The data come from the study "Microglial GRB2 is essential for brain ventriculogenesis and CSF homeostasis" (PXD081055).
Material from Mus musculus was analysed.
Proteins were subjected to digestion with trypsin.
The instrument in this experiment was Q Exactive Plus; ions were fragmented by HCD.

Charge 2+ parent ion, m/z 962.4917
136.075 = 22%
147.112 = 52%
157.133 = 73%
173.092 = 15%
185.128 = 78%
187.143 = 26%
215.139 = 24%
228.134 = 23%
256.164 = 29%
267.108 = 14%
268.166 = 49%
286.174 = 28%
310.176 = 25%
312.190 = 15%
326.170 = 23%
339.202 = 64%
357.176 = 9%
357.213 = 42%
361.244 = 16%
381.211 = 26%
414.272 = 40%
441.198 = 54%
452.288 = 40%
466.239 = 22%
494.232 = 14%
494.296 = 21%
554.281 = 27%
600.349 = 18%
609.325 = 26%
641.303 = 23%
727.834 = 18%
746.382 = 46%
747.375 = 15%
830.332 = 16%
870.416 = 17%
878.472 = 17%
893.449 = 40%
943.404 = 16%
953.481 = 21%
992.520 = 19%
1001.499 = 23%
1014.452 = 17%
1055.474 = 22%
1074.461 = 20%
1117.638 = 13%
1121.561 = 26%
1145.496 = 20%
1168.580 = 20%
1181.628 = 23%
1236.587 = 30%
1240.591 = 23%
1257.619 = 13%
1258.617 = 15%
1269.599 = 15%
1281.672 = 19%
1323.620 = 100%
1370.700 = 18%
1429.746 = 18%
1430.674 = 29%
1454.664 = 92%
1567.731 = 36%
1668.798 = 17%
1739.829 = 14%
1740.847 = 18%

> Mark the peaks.
- 147.112: y1+
- 414.272: y4+
- 600.349: y5+
- 1001.499: y9+
- 1257.619: y11+
- 1370.700: y12+
- 326.170: b3+
- 441.198: b4+
- 554.281: b5+
- 1240.591: y11-NH3+
- 953.481: precursor-H2O++
- 1258.617: y11+ isotope

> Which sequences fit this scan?
DPLDIIQQGQTDWPAVK
Estimated confidence: 0.99